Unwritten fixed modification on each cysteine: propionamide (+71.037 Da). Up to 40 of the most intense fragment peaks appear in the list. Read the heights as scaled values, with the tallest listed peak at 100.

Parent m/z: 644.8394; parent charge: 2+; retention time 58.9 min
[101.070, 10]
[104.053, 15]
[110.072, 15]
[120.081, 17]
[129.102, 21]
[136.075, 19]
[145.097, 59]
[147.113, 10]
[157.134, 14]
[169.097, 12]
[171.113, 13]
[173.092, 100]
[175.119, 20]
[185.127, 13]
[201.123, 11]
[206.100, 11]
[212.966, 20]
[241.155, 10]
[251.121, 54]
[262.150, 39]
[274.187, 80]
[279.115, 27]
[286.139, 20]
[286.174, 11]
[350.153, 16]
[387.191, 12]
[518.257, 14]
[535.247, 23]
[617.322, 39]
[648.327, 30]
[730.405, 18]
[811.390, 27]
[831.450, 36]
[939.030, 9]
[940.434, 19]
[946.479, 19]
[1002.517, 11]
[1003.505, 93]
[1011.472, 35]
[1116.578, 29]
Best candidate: TAIGDTLVQ[Deamidated]DVR
Confidence: 95%
Modifications: deamidation on Q9
Chemical formula: C54H93N15O21
Error: -2.2 ppm
Bond coverage: 9 of 11
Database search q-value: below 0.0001
Measured neutral mass: 1287.664 Da
Interpreted peaks:
  175.119 y1
  274.187 y2
  518.257 y4
  617.322 y5
  730.405 y6
  831.450 y7
  946.479 y8
  1003.505 y9
  1116.578 y10
  173.092 b2
  286.174 b3
  145.097 a2
  157.134 internal AI-CO
  171.113 internal IG
  185.127 internal AI
  286.139 internal IGD

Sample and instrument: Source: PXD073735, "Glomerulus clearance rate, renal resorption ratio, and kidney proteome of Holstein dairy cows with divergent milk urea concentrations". The sample analysed here came from Bos taurus. Sample conditions: strain: German Holstein; material: kidney cortex and medulla; medium: total mixed ration, 15% crude protein. Protease for the digest: trypsin. Mass spectrometer used: Q Exactive HF.